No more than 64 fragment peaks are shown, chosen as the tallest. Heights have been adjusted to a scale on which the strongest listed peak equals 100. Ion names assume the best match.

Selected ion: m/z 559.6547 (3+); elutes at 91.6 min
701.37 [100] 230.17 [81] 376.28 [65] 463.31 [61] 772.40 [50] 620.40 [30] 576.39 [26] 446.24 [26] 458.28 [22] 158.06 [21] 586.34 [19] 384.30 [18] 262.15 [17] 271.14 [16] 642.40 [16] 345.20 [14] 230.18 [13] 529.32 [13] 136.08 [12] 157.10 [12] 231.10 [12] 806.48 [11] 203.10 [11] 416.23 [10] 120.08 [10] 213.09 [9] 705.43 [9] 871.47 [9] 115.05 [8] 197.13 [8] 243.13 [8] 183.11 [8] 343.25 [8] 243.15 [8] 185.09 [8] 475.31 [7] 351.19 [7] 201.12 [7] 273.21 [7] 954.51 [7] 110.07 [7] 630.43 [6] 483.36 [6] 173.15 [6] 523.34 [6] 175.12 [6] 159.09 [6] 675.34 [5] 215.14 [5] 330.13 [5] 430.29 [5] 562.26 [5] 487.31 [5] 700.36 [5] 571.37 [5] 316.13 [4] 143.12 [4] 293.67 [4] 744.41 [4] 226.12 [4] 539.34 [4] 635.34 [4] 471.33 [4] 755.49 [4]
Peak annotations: 701.37 (b4) | 230.17 (cleaved tag) | 376.28 (y1) | 463.31 (y2) | 772.40 (b5) | 576.39 (y3) | 458.28 (b2) | 586.34 (b3) | 345.20 (b1) | 231.10 (TE internal) | 806.48 (y5) | 203.10 (TE-CO internal) | 213.09 (TE-H2O internal) | 705.43 (y4) | 871.47 (b6) | 243.13 (EL internal) | 183.11 (VT-H2O internal) | 201.12 (VT internal) | 954.51 (b7-H2O) | 215.14 (EL-CO internal) | 430.29 (a2) | 744.41 (a5)
Potential peptides:
1. (tmt)-DLQDAVTELSK(tmt) (0.99)
Mods: a TMT 6/10/11-plex tag on the N-terminus and a TMT 6/10/11-plex tag on K11
Molecular formula: C67[13C]8H127N15[15N]2O25
Bonds covered: 10 of 10
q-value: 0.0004
Protein: FYVE and coiled-coil domain-containing protein 1 (FYCO1, Q9BQS8)
Protein positions: 16-26
Taxon: Homo sapiens
Neutral mass: 1675.942 Da
Residues whose order the peaks leave open: none

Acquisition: Sample organism: Homo sapiens. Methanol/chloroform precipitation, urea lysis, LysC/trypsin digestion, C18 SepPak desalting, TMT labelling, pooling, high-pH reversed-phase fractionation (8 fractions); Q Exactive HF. The sample: run type: fraction series; material: cells; fraction: 3. Proteins were subjected to digestion with trypsin. The peptide ions were fragmented by HCD; the mass spectrometer was Q Exactive HF.